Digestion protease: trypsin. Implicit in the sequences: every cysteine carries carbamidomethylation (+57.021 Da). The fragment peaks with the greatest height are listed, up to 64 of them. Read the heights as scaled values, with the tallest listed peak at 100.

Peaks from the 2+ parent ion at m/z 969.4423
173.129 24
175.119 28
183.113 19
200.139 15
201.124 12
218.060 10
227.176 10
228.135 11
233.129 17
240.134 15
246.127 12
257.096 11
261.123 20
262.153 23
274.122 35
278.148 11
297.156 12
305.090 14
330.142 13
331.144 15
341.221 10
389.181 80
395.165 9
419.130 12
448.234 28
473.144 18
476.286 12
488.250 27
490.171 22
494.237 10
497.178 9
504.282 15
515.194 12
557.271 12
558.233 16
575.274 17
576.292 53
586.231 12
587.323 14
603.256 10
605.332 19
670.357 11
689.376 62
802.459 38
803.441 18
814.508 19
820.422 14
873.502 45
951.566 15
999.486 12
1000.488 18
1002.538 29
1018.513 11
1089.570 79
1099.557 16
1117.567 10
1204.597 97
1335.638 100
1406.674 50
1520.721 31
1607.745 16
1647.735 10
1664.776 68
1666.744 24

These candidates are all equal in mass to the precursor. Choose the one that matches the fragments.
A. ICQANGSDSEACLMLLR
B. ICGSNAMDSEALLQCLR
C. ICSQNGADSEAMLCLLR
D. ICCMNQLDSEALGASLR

B

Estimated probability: 90%
Fragment ions: 175.119 is y1; 218.060 is internal CG; 227.176 is internal LL; 246.127 is a2; 274.122 is b2; 305.090 is internal CGS; 330.142 is internal GSNA; 331.144 is b3; 448.234 is y3; 515.194 is b5-NH3; 576.292 is y4; 586.231 is b6-NH3; 603.256 is b6; 689.376 is y5; 802.459 is y6; 873.502 is y7; 1002.538 is y8; 1089.570 is y9; 1204.597 is y10; 1335.638 is y11; 1406.674 is y12; 1520.721 is y13; 1607.745 is y14; 1647.735 is y15-NH3; 1664.776 is y15